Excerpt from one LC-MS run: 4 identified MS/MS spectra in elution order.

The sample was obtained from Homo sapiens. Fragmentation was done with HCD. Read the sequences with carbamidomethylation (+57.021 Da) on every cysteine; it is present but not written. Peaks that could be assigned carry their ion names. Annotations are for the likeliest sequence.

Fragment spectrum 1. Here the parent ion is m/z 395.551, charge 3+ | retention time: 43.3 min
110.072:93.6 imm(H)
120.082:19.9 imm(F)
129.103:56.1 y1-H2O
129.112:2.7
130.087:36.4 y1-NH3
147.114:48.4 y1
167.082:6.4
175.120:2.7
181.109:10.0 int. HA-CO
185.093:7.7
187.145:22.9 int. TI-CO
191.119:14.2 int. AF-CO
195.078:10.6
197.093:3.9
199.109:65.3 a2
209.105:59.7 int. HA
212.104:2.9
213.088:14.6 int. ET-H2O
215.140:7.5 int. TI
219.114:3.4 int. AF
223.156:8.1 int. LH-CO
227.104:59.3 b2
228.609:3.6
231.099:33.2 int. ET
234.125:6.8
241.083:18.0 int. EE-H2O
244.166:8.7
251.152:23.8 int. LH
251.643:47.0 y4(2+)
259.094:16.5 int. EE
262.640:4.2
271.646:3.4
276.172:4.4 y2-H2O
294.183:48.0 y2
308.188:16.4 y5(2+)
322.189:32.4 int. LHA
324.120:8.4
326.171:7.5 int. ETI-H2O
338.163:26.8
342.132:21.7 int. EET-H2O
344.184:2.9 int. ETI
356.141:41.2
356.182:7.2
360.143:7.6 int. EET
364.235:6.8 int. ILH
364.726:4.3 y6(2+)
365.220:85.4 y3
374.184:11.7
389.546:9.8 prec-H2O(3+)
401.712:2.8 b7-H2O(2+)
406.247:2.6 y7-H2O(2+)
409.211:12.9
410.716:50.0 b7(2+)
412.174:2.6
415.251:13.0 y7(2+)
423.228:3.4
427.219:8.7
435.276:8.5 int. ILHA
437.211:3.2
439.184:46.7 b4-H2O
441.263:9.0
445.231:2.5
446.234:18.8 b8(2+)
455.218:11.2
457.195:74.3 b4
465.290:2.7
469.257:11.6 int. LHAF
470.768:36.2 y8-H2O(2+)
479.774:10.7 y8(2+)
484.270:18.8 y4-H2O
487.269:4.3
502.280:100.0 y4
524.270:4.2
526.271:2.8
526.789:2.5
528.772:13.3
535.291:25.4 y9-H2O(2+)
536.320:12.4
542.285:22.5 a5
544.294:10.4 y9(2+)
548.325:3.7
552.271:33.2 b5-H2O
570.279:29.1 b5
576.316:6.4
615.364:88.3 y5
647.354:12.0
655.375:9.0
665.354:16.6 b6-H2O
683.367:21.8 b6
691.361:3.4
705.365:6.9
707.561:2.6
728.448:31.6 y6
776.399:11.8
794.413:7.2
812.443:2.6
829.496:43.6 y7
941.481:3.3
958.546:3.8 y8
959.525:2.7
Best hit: PEETILHAFK, 0.99
Molecular formula: C55H85N13O16; Protein's organism: Homo sapiens; Neutral mass: 1183.631 Da; Order not fixed by the main ion series: none

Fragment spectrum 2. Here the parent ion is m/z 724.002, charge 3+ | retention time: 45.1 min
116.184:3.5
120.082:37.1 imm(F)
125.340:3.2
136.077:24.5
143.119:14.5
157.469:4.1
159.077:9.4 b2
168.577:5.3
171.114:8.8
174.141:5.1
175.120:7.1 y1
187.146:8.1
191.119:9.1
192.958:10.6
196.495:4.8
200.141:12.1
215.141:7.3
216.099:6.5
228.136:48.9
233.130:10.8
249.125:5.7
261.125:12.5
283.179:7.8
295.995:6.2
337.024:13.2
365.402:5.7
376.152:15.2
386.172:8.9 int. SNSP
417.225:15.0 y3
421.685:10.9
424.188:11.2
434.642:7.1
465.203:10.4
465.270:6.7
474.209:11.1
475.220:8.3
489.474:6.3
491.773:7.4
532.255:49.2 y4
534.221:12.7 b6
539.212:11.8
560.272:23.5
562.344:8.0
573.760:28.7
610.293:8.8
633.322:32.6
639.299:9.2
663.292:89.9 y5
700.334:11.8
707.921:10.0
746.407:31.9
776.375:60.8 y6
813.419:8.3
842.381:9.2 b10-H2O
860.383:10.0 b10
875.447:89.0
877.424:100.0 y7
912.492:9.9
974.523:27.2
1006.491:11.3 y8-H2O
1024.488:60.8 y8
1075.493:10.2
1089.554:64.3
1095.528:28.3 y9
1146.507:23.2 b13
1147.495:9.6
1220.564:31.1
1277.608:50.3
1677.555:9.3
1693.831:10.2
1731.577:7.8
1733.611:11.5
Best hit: TGSSNSPASASQAFTIMDQNR, 0.99
Molecular formula: C87H140N28O35S; Protein's organism: Homo sapiens; Neutral mass: 2168.984 Da; Order not fixed by the main ion series: T1-G2, S3-S6, P7-A10, S11-Q12, Q19-N20

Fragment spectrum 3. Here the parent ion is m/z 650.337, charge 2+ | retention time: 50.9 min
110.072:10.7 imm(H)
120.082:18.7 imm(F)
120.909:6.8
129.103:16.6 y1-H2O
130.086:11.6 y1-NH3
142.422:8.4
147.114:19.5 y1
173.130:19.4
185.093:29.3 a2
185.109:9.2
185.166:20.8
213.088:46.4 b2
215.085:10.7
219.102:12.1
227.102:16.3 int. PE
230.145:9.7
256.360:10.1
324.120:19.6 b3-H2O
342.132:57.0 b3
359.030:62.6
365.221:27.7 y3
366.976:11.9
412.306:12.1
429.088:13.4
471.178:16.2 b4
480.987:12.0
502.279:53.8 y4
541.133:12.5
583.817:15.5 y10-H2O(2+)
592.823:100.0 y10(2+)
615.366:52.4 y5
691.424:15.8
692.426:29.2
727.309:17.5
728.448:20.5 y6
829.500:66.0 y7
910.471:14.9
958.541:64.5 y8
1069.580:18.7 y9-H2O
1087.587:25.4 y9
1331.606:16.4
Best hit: DPEETILHAFK, 0.99
Molecular formula: C59H90N14O19; Protein's organism: Homo sapiens; Neutral mass: 1298.659 Da; Order not fixed by the main ion series: A9-F10

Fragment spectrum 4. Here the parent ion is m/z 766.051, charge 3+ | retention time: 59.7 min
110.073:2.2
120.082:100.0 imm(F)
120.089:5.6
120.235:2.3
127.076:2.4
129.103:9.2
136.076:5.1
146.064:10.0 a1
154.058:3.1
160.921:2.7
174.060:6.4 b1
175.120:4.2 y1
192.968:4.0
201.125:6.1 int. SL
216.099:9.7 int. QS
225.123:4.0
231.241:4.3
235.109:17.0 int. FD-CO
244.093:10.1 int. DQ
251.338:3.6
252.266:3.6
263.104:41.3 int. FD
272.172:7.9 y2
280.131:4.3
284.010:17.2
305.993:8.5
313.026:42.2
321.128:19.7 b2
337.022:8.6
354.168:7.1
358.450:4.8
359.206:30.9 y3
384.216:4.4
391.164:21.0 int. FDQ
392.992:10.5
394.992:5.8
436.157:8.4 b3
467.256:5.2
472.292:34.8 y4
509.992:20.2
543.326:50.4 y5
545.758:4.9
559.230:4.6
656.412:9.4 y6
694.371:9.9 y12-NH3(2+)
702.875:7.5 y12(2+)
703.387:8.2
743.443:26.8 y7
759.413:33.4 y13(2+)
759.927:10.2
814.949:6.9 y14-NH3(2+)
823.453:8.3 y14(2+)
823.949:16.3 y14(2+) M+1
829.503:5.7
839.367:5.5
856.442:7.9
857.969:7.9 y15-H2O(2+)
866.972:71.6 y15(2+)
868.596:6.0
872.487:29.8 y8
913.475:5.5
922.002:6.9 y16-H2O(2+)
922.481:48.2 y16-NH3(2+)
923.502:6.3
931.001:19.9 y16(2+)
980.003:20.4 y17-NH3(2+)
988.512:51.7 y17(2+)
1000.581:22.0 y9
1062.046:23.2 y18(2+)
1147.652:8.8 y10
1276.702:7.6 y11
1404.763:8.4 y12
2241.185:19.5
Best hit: (ac)-MFDQSQIQEFKESLALSPR, 0.99
Molecular formula: C101H158N26O33S; Protein's organism: Homo sapiens; Neutral mass: 2295.131 Da; Order not fixed by the main ion series: none